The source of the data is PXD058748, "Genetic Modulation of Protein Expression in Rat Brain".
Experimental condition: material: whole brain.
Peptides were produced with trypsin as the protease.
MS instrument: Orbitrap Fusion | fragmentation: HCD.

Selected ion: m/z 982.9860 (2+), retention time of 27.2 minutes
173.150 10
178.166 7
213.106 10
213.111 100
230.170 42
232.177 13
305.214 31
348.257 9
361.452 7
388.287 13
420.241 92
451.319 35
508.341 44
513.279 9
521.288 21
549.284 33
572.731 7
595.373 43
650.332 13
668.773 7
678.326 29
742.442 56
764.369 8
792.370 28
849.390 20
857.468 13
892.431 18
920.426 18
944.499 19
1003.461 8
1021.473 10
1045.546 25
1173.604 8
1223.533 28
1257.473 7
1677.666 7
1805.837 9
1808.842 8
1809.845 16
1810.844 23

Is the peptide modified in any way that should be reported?
The answer is yes: a TMTpro tag on the N-terminus and a TMTpro tag on K13.

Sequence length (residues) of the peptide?
It contains 13 residues.

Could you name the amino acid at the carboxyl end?
K, that is, lysine.

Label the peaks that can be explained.
y1 = 451.319; y2 = 508.341; y3 = 595.373; y4 = 742.442; y5 = 857.468; y6 = 944.499; y7 = 1045.546; y9 = 1173.604; b1 = 420.241; b2 = 549.284; b3 = 678.326; b4 = 792.370; b5 = 849.390; b6 = 920.426; b7 = 1021.473; b9 = 1223.533; y12-H2O++ = 764.369; b7-H2O = 1003.461; a2 = 521.288; a3 = 650.332; a6 = 892.431; tag ion = 305.214

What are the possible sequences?
(tmtpro)-DEENGATSDFSGK(tmtpro) [very high, 99%]

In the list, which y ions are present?
y1, y2, y3, y4, y5, y6, y7 and y9.

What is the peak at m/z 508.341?
m/z 508.341 is identified as y2, representing the last 2 residues (GK), charge 1+.